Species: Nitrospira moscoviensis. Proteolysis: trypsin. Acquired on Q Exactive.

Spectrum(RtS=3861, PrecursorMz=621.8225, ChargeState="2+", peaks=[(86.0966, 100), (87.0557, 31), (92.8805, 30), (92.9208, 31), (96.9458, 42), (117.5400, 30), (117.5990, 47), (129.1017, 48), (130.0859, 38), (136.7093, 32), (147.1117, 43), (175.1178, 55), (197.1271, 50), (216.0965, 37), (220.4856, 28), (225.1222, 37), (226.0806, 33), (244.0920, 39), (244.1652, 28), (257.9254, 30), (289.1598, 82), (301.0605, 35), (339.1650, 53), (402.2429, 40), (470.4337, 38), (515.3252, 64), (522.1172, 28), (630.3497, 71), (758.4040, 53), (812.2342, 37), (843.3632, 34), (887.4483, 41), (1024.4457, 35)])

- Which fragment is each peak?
  86.0966 [immonium L/I] | 87.0557 [immonium N] | 175.1178 [y(1)] | 216.0965 [internal NE-CO] | 225.1222 [b(2)-NH3] | 226.0806 [internal NE-H2O] | 244.0920 [internal NE] | 289.1598 [y(2)] | 339.1650 [b(3)-NH3] | 402.2429 [y(3)] | 515.3252 [y(4)] | 630.3497 [y(5)] | 758.4040 [y(6)] | 887.4483 [y(7)]

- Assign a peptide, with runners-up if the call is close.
  QLNEQDLINR, 99%

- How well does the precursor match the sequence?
  The theoretical value, m/z 621.8255, yields a relative error of -4.8 ppm.

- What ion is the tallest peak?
  The peak at m/z 86.0966 is the ion immonium L/I, which here means the immonium ion of leucine or isoleucine.

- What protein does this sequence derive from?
  Glucose-6-phosphate isomerase (NITMOv2_0275, A0A0K2G769), residues 23 to 32.

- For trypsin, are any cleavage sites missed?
  No.